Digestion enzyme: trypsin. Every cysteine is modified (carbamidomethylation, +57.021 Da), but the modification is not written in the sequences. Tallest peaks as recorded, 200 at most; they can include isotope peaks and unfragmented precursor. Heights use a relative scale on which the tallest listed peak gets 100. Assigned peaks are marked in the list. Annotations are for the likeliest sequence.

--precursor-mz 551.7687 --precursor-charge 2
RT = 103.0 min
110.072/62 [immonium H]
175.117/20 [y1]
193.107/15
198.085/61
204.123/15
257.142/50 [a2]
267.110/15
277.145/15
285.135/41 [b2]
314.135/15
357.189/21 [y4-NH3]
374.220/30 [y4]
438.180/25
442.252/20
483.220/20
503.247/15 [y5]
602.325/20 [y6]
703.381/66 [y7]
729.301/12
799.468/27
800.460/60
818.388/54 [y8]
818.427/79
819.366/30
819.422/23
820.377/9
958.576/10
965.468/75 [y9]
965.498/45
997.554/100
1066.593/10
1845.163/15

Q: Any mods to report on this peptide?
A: No modification to report.

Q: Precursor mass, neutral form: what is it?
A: 1101.523 Da, which is the difference m/z − 1.00728 multiplied by 2.

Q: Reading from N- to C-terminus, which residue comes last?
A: R = arginine.

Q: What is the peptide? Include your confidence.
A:
#1 HFDTVEAGAR: 0.99